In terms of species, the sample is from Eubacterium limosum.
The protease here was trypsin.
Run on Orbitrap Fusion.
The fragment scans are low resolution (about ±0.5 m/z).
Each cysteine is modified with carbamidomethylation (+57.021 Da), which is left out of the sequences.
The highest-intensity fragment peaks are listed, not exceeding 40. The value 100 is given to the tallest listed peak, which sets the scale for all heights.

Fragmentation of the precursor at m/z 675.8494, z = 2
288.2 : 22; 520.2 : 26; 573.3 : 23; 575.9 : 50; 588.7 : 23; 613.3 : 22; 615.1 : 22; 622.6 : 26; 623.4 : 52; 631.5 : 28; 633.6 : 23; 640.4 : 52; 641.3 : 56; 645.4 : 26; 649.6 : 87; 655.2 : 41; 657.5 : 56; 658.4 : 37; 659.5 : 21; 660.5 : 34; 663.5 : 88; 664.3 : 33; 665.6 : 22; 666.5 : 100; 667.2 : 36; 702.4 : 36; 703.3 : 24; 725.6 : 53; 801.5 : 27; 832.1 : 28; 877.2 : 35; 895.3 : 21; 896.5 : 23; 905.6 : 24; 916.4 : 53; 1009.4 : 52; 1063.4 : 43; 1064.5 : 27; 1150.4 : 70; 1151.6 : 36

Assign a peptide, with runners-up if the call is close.
SISFDVEDGIIR (prob. 99%)

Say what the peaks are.
mz,ion
288.2,y2 or b3
573.3,y5
575.9,y10++
666.5,parent-H2O++
702.4,y6
801.5,y7
916.4,y8
1063.4,y9 or b10
1150.4,y10
1151.6,y10 13C

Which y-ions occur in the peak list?
y5, y6, y7, y8 and y10.

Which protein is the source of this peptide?
ribonucleoside-diphosphate reductase (B2M23_17535, A0AAC9W405), residues 14 to 25 (not unique: other genes encoding it, 1).

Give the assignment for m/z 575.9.
m/z 575.9, ion y10++, the last 10 residues (SFDVEDGIIR), charge 2+.

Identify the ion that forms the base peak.
Peak m/z 666.5 -> parent-H2O++: the whole peptide after loss of water.